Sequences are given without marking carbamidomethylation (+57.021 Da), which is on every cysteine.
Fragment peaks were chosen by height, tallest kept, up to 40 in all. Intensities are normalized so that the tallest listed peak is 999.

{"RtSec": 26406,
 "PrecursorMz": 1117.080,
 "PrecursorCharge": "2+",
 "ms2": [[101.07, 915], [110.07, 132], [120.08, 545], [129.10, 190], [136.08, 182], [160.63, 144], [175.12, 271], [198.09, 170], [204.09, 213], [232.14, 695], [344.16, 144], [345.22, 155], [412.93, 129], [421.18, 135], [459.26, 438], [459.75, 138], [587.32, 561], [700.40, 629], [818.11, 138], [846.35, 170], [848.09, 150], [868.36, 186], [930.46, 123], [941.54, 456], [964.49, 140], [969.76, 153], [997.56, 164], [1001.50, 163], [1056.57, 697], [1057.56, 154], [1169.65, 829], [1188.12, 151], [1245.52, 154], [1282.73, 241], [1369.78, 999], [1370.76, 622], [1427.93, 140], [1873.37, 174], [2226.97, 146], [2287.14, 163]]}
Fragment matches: {"y1 +R": 175.12, "y2 +G": 232.14, "y3 +I": 345.22, "y4 +N": 459.26, "y5 +Q": 587.32, "y6 +L": 700.40, "y8 +QI": 941.54, "y9 +D": 1056.57, "y10 +L": 1169.65, "y11 +I": 1282.73, "y12 +S": 1369.78, "b3 +NTQ": 344.16, "b2-18": 198.09, "b7-18": 846.35, "Q immonium": 101.07, "Y immonium": 136.08}
Possible sequences:
1. NTQYEN[Deamidated]LSILDQILQNIGR: 75%
2. NTQYENLSILDQILQNIGR at M+1: 20%

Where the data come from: Taxon: Homo sapiens. Experimental condition: material: ejaculated spermatozoa. Digestion: trypsin. Fragmentation = HCD.